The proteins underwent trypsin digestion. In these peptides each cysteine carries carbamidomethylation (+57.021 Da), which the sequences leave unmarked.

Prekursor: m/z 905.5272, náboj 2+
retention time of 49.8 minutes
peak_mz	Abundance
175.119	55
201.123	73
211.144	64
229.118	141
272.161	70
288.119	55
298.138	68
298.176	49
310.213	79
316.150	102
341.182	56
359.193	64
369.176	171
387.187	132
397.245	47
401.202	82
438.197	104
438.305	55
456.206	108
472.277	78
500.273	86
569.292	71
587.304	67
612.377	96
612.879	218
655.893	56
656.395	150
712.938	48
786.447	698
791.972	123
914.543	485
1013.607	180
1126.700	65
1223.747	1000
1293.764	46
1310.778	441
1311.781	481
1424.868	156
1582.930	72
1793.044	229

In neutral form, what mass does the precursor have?
1809.040 Da [(m/z − 1.00728) × 2].

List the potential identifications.
VESALSPLVKPNVSTLR, probability 0.99

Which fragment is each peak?
175.119: y1
201.123: a2
211.144: PL internal
229.118: b2
272.161: SAL internal
288.119: ESA internal
298.138: b3-H2O
298.176: LSP internal
310.213: PLV internal
316.150: b3
359.193: a4
369.176: b4-H2O
387.187: b4
397.245: SPLV internal
401.202: ESAL internal
438.305: PLVK internal
472.277: a5
500.273: b5
569.292: b6-H2O
587.304: b6
612.377: y11++
655.893: y12++
786.447: y7
914.543: y8
1013.607: y9
1126.700: y10
1223.747: y11
1310.778: y12
1311.781: y12 isotope

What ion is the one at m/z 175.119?
At m/z 175.119: y1, corresponding to the last residue (R), charge 1+.

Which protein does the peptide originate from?
Pyrroline-5-carboxylate reductase (SMACR_08891, A0A8S9A3Q4), residues 68 to 84.

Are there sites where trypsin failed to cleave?
The peptide contains none.